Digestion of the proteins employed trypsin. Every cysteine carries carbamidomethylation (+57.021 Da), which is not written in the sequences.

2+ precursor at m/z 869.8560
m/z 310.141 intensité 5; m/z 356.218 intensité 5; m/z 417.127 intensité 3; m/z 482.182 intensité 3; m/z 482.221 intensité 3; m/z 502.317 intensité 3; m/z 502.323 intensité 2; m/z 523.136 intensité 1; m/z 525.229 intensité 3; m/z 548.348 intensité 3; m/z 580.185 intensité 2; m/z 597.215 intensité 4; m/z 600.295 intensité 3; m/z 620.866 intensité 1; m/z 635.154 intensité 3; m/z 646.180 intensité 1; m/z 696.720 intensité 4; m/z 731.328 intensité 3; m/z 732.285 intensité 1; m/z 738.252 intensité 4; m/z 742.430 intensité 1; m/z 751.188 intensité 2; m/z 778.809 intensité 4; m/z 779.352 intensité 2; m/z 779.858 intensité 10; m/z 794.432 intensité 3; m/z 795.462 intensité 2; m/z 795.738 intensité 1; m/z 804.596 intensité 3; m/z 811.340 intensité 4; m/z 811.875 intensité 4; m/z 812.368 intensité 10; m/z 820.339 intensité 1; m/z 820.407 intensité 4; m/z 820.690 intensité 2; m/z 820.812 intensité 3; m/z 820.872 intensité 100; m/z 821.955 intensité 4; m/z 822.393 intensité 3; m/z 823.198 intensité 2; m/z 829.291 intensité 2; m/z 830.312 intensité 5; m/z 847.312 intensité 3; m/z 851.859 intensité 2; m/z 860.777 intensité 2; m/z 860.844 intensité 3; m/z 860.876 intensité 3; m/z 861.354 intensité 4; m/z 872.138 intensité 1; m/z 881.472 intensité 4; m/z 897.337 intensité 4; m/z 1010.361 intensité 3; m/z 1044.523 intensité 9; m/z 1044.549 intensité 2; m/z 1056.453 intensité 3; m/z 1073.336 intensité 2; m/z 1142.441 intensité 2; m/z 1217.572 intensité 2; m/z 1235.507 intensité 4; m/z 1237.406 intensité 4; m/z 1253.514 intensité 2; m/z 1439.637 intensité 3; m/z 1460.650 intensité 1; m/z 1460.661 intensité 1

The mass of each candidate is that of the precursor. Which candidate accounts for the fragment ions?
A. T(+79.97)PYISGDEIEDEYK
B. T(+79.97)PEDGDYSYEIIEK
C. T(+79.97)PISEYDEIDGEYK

Select B (T(+79.97)PEDGDYSYEIIEK).

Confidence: confident, 99%
Fragment annotation:
- 820.87: precursor-98(2+)
- 1044.52: y8
- 356.22: int(EII)
- 310.14: b3-98
- 881.47: y7
- 597.22: b6-98
- 861.35: precursor-17(2+)
- 1237.41: b10
- 1010.36: b9-98
- 794.43: y6
- 860.84: precursor-18(2+)
- 482.18: b5-98
- 847.31: b8-98
- 417.13: int(EDGD)
- 502.32: y4
- 779.35: y13(2+)
- 1460.65: y12
- 523.14: b4